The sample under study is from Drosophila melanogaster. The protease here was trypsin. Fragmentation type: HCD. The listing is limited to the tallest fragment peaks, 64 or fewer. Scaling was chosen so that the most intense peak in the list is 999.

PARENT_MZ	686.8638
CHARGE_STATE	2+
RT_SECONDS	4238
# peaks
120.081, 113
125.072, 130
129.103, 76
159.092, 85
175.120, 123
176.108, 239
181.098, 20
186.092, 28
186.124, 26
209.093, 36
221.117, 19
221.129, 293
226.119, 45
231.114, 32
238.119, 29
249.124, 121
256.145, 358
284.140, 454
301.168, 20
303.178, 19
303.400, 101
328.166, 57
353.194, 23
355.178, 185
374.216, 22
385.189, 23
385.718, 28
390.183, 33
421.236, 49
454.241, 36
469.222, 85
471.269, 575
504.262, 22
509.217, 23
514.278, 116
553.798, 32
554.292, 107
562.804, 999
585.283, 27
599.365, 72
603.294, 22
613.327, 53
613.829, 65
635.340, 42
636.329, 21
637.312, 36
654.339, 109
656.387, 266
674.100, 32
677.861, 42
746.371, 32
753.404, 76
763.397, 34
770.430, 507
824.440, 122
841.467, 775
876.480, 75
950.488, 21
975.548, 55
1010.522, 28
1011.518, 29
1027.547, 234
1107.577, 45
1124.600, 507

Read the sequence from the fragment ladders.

A precursor at m/z 686.8638 with charge 2+ means a neutral mass of 1371.713 Da.

Series: y; read from: C-terminus; start: water plus a proton (19.018):
y1 175.120: +156.102 = R
y2 303.178: +128.058 = Q
y3 374.216: +71.038 = A
y4 471.269: +97.053 = P
y5 599.365: +128.096 = K
y6 656.387: +57.022 = G
y7 770.430: +114.043 = N
y8 841.467: +71.037 = A
y9 1027.547: +186.080 = W
y10 1124.600: +97.053 = P
Going from the last y ion to the whole peptide (MH+): 248.12 = possibly F + T (order not shown)

b-ion series, N-terminus onward, starting at 1.007 (a proton):
b2 249.124: +248.117 = possibly F + T (order not shown)
b? 603.294: +354.170 = residues left unassigned

These singly charged ions give only part of the sequence: [248.117 Da]PWANGKPAQR.

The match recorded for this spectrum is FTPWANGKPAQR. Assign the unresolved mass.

FT weighs 248.116, for the gap of 248.117.
Peptide mass: 1371.705 Da (calculated).

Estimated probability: 99%
Marked peaks:
  175.120 y1
  303.178 y2
  374.216 y3
  471.269 y4
  599.365 y5
  656.387 y6
  770.430 y7
  385.718 y7++
  841.467 y8
  421.236 y8++
  1027.547 y9
  514.278 y9++
  1124.600 y10
  562.804 y10++
  613.327 y11++
  249.124 b2
  603.294 b5
  454.241 y4-NH3
  753.404 y7-NH3
  824.440 y8-NH3
  1010.522 y9-NH3
  1107.577 y10-NH3
  554.292 y10-NH3++
  231.114 b2-H2O
  328.166 b3-H2O
  585.283 b5-H2O
  221.129 a2
  677.861 prec-H2O++
  186.124 int GK
  256.145 int PW-CO
  284.140 int PW
  355.178 int PWA
  385.189 int TPW
  469.222 int PWAN
  654.339 int PWANGK
  120.081 Imm-F
  159.092 Imm-W
  613.829 y11++ isotope
  1011.518 y9-NH3 isotope
Probably mixed in: DKGTGKEQQIVIQSSGGLSK (3+), giving y7 635.340, y8 763.397, y9 876.480, y10 975.548